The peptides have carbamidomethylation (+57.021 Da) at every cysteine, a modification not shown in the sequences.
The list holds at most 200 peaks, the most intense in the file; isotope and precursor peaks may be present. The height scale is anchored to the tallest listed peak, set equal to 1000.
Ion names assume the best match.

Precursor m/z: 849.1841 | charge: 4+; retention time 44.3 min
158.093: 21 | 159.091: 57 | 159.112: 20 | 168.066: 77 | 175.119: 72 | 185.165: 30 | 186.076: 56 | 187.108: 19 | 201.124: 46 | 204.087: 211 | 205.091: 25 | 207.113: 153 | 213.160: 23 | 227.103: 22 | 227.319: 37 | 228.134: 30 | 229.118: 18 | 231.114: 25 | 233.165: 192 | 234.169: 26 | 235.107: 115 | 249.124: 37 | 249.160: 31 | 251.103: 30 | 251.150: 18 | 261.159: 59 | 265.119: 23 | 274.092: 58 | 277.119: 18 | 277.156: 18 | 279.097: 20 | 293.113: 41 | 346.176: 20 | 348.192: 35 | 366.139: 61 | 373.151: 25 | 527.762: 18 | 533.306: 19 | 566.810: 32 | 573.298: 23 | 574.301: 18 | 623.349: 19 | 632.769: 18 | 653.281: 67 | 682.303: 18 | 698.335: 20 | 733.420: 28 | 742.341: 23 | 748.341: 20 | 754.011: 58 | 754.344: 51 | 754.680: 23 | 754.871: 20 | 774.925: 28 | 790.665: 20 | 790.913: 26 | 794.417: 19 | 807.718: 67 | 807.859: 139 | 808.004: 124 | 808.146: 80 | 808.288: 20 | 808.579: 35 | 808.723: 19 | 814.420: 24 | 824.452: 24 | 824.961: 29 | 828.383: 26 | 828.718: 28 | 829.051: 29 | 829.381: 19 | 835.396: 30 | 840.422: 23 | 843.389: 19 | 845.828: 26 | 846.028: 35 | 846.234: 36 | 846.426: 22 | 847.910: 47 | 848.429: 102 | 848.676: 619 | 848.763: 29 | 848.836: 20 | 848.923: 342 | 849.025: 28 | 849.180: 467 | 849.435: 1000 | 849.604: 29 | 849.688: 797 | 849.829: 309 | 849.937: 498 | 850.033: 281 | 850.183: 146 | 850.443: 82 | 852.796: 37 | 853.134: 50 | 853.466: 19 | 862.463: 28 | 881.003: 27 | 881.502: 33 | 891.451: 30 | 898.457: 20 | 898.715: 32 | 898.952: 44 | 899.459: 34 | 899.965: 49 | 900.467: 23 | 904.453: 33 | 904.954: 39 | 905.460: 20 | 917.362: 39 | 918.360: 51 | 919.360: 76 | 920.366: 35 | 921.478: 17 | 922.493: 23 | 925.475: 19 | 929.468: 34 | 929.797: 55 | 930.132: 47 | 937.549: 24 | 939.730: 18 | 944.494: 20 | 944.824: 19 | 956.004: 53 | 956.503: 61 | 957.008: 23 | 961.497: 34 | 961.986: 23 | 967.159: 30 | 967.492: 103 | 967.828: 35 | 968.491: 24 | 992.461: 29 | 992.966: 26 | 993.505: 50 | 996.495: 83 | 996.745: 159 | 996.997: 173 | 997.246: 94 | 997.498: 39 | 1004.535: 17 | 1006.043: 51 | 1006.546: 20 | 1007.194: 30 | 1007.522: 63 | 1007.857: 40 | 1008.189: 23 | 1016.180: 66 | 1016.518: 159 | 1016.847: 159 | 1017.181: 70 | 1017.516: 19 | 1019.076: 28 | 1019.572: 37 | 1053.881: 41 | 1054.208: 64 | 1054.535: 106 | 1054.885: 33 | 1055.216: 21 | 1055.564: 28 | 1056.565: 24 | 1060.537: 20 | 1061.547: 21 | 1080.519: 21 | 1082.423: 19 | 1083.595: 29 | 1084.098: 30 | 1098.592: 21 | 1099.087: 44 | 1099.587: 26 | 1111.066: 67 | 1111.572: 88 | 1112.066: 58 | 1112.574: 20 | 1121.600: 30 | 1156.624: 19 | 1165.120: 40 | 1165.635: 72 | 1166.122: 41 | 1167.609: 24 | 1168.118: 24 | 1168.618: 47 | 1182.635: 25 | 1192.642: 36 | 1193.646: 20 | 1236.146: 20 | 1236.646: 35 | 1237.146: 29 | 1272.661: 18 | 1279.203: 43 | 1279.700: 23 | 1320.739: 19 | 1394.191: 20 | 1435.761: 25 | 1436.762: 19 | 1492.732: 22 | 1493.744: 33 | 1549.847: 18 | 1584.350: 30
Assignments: 158.09 is y1-NH3 | 159.09 is W immonium | 175.12 is y1 | 207.11 is a2 | 235.11 is b2 | 348.19 is b3 | 653.28 is y5 | 698.34 is y11++ | 754.87 is y12++ | 849.18 is parent++++ | 849.44 is parent++++ M+1 | 849.69 is parent++++ M+2 | 849.94 is parent++++ M+3 | 904.45 is y14++ | 904.95 is y14++ M+1 | 905.46 is y14++ M+2 | 929.47 is y23+++ | 929.80 is y23+++ M+1 | 930.13 is y23+++ M+2 | 967.16 is y24+++ | 1016.18 is y25+++ | 1016.52 is y25+++ M+1 | 1016.85 is y25+++ M+2 | 1017.18 is y25+++ M+3 | 1053.88 is y26+++ | 1054.21 is y26+++ M+1 | 1054.54 is y26+++ M+2 | 1060.54 is y17++ | 1111.07 is y18++ | 1111.57 is y18++ M+1 | 1112.07 is y18++ M+2 | 1112.57 is y18++ M+3 | 1167.61 is y19++ | 1168.12 is y19++ M+1 | 1168.62 is y19++ M+2 | 1236.15 is y20++ | 1236.65 is y20++ M+1 | 1237.15 is y20++ M+2
Best candidate: AYIFIDEAHITQALIWLSQRQKDNGCFR [90%]
Modified residues: only the fixed ones | Chemical formula: C153H233N43O43S | Monoisotopic mass: 3392.7088 Da | Matched intensity: 38% | Measured neutral mass: 3392.707 Da | Order taken from the database: A1-Y2, D6-A8, Q12-L14, I15-W16, S18-D23, N24-F27
Probably co-isolated: FINDYGTHYITSGSMGGIYEYILVIDKAKMESLGITSR, 5+, precursor 849.43. Ions: 261.16 is b2 | 533.31 is y5 | 733.42 is y7 | 862.46 is y8 | 993.51 is y9 | 1121.60 is y10 | 1192.64 is y11 | 1435.76 is y13

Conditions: The sample: material: plasma. The proteins had been digested by trypsin. Fragmentation technique: HCD.